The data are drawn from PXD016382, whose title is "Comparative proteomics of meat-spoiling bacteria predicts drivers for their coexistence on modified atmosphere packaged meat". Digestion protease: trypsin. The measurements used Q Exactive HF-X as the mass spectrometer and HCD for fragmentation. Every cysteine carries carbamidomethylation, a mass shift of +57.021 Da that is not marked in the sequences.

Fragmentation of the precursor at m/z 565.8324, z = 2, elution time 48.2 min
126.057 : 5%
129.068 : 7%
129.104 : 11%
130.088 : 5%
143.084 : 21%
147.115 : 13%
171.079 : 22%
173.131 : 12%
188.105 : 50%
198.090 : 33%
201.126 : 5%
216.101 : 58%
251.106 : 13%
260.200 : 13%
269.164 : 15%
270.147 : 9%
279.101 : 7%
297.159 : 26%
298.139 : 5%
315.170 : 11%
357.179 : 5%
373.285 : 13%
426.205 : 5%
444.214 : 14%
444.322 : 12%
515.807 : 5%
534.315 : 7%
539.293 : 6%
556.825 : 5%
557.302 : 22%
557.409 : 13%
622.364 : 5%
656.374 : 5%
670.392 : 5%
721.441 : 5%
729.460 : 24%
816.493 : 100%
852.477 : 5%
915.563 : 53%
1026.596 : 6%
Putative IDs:
1. NTVSGDIALLK 0.99
Chemical formula: C49H87N13O17 | Calculated monoisotopic mass: 1129.6343 Da | Explained intensity: 70% | Cleavages seen: 8 of 10 | Order taken from the database: N1-T2, G5-D6
Fragment annotation: 147.115 y1; 260.200 y2; 373.285 y3; 444.322 y4; 557.409 y5; 729.460 y7; 816.493 y8; 915.563 y9; 216.101 b2; 315.170 b3; 129.104 y1-H2O; 130.088 y1-NH3; 198.090 b2-H2O; 297.159 b3-H2O; 188.105 a2; 556.825 precursor-H2O^2+; 173.131 internal TV-CO; 201.126 internal TV; 357.179 internal GDIA